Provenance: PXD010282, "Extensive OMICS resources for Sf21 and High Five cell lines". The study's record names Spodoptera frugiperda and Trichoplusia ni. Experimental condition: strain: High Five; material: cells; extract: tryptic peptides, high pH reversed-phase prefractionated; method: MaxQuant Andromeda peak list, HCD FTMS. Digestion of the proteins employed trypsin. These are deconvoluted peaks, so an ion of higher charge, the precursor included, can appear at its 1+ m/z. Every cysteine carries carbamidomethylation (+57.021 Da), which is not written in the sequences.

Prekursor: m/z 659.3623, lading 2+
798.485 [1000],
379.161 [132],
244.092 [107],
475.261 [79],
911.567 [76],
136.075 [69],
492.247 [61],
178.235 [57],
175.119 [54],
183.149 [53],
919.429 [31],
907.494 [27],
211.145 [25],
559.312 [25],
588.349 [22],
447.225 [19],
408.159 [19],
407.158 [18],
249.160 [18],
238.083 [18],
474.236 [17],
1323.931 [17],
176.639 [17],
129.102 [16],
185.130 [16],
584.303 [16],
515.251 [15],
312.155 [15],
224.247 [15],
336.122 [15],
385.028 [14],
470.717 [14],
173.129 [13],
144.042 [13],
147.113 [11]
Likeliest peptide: AGDYLPLLGTAAR
Probability: 99%
Elemental formula: C59H96N16O18; Precursor error: +0.9 ppm; Share of listed intensity explained: 77%; Organism: Trichoplusia ni; Precursor neutral mass: 1316.710 Da; Order not shown by the fragments: A1-D3, P6-L7, G9-A12
Ions assigned:
* 175.119 = y1
* 475.261 = y5
* 588.349 = y6
* 798.485 = y8
* 911.567 = y9
* 244.092 = b3
* 407.158 = b4
* 379.161 = a4
* 183.149 = int(LP-CO)
* 211.145 = int(LP)
* 336.122 = int(GDY)
* 136.075 = imm Y